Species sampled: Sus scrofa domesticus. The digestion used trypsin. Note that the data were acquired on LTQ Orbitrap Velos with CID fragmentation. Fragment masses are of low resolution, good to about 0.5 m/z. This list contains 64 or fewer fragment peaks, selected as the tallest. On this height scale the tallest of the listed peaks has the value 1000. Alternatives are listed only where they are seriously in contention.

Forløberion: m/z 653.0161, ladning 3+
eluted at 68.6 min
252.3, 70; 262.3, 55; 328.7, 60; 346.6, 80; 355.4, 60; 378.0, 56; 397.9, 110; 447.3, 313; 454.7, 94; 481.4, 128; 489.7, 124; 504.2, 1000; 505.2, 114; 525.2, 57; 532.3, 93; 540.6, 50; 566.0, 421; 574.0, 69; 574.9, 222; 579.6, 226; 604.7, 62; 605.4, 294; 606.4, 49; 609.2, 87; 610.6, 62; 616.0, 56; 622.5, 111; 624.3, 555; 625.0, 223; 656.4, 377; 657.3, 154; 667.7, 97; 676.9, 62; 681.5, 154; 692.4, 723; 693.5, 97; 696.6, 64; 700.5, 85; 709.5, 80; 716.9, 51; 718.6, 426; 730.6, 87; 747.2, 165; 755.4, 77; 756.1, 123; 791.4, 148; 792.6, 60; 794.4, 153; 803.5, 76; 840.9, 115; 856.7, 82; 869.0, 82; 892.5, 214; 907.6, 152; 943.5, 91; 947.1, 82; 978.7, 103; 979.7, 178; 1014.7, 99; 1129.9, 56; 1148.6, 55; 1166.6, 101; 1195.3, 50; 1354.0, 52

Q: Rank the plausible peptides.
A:
1. LAGPAAAELLASTVSTGGQSR (prob. 0.99)

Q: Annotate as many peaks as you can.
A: y2 (262.3), b9^2 (397.9), y4 (447.3), b10^2 (454.7), b6 (481.4), y5 (504.2), y5 13C (505.2), b13-H2O^2 (574.9), y6 (605.4), y6 13C (606.4), b14-H2O^2 (624.3), b15^2 (676.9), b8 (681.5), y7 (692.4), y7 13C (693.5), b16-H2O^2 (718.6), b17-H2O^2 (747.2), b17^2 (756.1), y8 (791.4), y8 13C (792.6), b9 (794.4), y9 (892.5), b10 (907.6), b11 (978.7), y10 (979.7), b13-H2O (1148.6), b13 (1166.6)

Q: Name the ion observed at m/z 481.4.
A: The peak at m/z 481.4 comes from b6, that is, the first 6 residues (LAGPAA), charge 1+.

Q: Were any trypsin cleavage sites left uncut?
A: Missed cleavages: none.

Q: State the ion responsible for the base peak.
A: m/z 504.2 is due to y5, that is, the last 5 residues (GGQSR), charge 1+.

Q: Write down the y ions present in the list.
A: y2, y4, y5, y6, y7, y8, y9 and y10.